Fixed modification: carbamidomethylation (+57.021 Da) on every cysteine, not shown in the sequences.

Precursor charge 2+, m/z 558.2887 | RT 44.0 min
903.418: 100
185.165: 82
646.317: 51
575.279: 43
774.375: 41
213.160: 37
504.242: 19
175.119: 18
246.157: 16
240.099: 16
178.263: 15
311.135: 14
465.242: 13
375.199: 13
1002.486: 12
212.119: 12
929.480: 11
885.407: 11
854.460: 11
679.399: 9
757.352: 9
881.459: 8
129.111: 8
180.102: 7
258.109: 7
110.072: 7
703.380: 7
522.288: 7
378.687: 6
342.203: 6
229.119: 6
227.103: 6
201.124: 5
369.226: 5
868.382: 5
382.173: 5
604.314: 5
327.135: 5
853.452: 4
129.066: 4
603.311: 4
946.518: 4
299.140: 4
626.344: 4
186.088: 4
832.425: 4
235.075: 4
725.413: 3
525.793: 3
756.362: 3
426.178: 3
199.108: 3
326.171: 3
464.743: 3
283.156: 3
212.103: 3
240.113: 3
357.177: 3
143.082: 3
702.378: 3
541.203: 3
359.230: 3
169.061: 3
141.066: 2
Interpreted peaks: 175.119 (y1 +R); 246.157 (y2 +A); 375.199 (y3 +E); 504.242 (y4 +E); 575.279 (y5 +A); 646.317 (y6 +A); 774.375 (y7 +Q); 903.418 (y8 +E); 1002.486 (y9 +V); 213.160 (b2 +LV); 342.203 (b3 +E); 756.362 (y7-H2O); 757.352 (y7-NH3); 378.687 (y7-H2O++); 885.407 (y8-H2O); 185.165 (a2); 143.082 (int. AA); 201.124 (int. VE-CO); 229.119 (int. VE); 240.099 (int. EQ-H2O); 258.109 (int. EQ); 357.177 (int. VEQ)
Matches:
1. LVEQAAEEAR (prob. 99%)
Modified residues: none
Molecular formula: C46H78N14O18
Mass error: +0.9 ppm
Matched intensity: 68%
Cleavages seen: 9 of 9
Source protein: HTH-type transcriptional regulator TtuA (RHE_CH01122, Q2KB57)
Protein's organism: Rhizobium etli
Order not shown by the fragments: none

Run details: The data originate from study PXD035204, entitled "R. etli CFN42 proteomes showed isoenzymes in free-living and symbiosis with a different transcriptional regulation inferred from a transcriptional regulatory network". Sample organism: Rhizobium etli CFN 42. The sample: strain: CFN42; material: free-living cells; setting: free-living culture; time: 6 h growth; medium: minimal medium with ammonium chloride and succinate. The digest was prepared with trypsin. Instrument: LTQ, HCD.